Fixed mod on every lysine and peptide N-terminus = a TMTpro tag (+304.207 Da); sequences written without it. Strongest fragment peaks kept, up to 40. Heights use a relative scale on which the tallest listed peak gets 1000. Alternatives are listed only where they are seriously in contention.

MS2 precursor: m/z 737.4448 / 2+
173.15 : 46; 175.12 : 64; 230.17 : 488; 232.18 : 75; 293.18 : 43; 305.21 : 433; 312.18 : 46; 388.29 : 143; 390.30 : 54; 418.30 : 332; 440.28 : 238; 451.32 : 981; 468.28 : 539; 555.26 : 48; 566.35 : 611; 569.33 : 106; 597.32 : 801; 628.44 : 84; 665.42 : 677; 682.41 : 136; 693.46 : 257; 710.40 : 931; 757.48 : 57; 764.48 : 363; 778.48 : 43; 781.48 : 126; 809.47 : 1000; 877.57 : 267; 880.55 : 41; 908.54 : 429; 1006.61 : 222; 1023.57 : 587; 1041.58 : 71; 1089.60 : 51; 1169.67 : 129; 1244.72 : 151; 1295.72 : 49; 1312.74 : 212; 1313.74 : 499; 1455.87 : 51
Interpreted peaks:
451.32,y1 +K
566.35,y2 +D
665.42,y3 +V
764.48,y4 +V
877.57,y5 +L
1006.61,y6 +E
468.28,b1 +Y
597.32,b2 +E
710.40,b3 +L
809.47,b4 +V
908.54,b5 +V
1023.57,b6 +D
440.28,a1
569.33,a2
682.41,a3
781.48,a4
880.55,a5
305.21,whole tag
Assignment: YELVVDK (0.99)
Modifications: only the fixed ones; Theoretical neutral mass: 1472.8736 Da; Mass error: +1.0 ppm; Explained intensity: 74%; Cleavages seen: 6 of 6; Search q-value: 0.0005; Source protein: Laminin subunit alpha-4 (Lama4, P97927); Location: 1319-1325; Measured neutral mass: 1472.875 Da; Residues whose order the peaks leave open: none

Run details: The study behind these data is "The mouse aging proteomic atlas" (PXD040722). Sample from Mus musculus. The proteins underwent trypsin digestion. For these measurements the instrument was Orbitrap Fusion Lumos.